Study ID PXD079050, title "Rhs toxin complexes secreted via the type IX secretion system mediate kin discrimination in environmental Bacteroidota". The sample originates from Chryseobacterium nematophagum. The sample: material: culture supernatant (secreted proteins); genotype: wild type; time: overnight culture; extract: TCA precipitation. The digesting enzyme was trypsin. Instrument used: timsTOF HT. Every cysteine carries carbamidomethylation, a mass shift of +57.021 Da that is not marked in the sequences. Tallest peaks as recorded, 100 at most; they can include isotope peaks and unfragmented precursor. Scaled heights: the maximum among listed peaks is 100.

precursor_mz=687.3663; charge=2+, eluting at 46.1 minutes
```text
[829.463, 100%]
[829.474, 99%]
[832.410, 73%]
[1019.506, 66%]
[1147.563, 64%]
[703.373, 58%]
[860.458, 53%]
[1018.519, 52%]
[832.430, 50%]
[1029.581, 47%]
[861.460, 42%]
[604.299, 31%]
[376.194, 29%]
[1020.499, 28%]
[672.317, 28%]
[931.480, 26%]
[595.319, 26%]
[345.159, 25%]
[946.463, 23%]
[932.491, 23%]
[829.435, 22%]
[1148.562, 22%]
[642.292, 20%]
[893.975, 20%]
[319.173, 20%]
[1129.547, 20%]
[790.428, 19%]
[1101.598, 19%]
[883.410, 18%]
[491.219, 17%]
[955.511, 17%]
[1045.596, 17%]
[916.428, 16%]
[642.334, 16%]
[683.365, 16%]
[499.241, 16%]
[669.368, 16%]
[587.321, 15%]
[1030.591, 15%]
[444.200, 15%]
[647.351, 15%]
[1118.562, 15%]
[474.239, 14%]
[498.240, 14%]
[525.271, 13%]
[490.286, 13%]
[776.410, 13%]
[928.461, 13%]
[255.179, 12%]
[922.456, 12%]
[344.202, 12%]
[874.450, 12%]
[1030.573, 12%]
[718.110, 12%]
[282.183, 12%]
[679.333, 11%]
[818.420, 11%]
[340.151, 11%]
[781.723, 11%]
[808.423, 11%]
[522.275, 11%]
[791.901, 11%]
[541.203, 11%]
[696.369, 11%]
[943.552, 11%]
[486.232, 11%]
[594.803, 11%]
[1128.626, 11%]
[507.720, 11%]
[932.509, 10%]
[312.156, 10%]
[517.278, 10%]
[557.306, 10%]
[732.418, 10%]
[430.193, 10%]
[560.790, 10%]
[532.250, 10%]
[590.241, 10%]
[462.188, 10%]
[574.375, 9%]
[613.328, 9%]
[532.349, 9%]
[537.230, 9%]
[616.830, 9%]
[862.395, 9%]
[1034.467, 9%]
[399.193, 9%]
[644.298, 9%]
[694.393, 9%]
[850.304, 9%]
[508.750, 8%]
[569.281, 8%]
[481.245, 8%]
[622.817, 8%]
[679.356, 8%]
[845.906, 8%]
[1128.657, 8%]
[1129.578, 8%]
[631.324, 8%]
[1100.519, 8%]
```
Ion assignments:
829.46  y7+
1029.58  y9+
345.16  b3+
642.33  b6+
1030.59  y9+ iso1
490.29  y4+
732.42  y6+
1128.66  y10+
Ranked matches:
1) NMVSIPLETEIK | strong
PTMs: none; Elemental formula: C60H104N14O20S; Precursor mass error: -6.7 ppm; Bond coverage: 5 of 11; Source protein: RHS repeat protein (D1632_08340, A0A3M7LBP5); Taxon: Chryseobacterium nematophagum
Probable second peptide in the scan: NIESVEVIDGSGR, charge 2, m/z 687.85; its peaks: y3+ 319.17, y4+ 376.19, y5+ 491.22, b6+ 672.32, y7+ 703.37, y9+ 931.48, y10+ 1018.52, y11+ 1147.56